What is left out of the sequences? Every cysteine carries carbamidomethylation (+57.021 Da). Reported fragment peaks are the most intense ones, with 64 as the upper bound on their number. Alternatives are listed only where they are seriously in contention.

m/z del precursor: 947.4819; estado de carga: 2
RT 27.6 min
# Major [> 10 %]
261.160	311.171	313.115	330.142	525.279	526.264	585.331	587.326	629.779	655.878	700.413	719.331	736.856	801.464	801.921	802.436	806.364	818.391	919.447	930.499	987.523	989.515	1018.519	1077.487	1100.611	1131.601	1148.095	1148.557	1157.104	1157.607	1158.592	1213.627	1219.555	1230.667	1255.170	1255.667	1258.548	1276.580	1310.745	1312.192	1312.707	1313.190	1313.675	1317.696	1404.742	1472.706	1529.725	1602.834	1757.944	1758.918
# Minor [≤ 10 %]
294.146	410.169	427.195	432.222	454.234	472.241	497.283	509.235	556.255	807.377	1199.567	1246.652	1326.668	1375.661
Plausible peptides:
#1 GYAPTSSVLVLSSAEAGER, probability 99%
PTMs: none
Molecular formula: C81H132N22O30
Error: +0.7 ppm
Protein match: Conserved domain protein (MXAN_0045, Q1DG95)
Protein positions: 340-358
Protein's organism: Myxococcus xanthus
Neutral mass: 1892.949 Da
Peak annotations: [(432.222, "y4"), (719.331, "y7 +SAE"), (806.364, "y8 +S"), (919.447, "y9 +L"), (1018.519, "y10 +V"), (1131.601, "y11 +L"), (1230.667, "y12 +V"), (1317.696, "y13 +S"), (1404.742, "y14 +S"), (1602.834, "y16 +PT"), (801.921, "y16 2+"), (472.241, "int. PTSSV")]
Probable second peptide in the scan: SQNPVPSYAHGTSTTPLLGETIGQNLR, 3+, precursor 946.82. Ions: b3 330.142, b4 427.195, b5 526.264, y5 587.326, y6 700.413, y7 801.464, y8 930.499, y9 987.523, y10 1100.611, y12 1310.745, y17 1757.944

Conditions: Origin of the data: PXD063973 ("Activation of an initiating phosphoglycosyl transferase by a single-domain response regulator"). The analysed material came from Myxococcus xanthus DK 1622. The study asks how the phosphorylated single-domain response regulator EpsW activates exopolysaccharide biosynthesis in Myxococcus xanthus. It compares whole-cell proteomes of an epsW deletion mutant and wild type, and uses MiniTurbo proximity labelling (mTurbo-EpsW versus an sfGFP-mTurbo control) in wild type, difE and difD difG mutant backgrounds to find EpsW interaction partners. Peptides were generated by digestion with trypsin. Which instrument and fragmentation? Orbitrap Exploris 480 and HCD.